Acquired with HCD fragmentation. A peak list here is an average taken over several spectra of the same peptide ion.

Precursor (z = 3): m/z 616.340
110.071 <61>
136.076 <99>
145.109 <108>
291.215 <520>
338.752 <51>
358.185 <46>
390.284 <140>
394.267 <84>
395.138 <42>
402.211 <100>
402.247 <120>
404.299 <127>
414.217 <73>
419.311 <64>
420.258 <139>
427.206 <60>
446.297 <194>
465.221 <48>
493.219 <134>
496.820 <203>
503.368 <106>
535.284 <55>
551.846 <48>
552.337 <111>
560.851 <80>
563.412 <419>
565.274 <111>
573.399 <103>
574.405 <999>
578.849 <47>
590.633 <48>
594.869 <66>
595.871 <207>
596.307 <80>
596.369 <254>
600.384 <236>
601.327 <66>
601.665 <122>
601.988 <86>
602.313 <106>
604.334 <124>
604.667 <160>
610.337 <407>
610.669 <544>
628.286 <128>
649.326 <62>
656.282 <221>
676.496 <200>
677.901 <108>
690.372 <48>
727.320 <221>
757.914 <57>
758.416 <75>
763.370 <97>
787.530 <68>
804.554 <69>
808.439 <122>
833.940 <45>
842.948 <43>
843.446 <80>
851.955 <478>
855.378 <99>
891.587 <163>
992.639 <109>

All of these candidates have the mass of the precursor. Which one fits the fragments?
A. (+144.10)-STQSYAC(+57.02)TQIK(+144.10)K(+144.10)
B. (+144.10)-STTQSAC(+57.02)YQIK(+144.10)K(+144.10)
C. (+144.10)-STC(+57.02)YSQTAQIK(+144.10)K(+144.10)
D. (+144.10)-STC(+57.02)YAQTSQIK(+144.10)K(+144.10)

Select D ((+144.10)-STC(+57.02)YAQTSQIK(+144.10)K(+144.10)). b and y ion matches: 7 for A, 8 for B, 11 for C and 18 for D.

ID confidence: very high, 99%
Peak identities:
136.076: Y immonium
145.109: whole tag
291.215: y_1
338.752: y_3 2+
394.267: y_4-NH3 2+
395.138: internal-C(+57.02)YA
446.297: y_5 2+
465.221: a_3
493.219: b_3
496.820: y_6 2+
551.846: y_7-H2O 2+
552.337: y_7-NH3 2+
560.851: y_7 2+
563.412: y_2
596.369: y_8 2+
610.337: precursor-H2O 3+
610.669: precursor-NH3 3+
628.286: a_4
656.282: b_4
676.496: y_3
677.901: y_9 2+
727.320: b_5
757.914: y_10 2+
758.416: y_10 2+ M+1
787.530: y_4-NH3
804.554: y_4
808.439: y_11 2+
855.378: b_6
891.587: y_5
992.639: y_6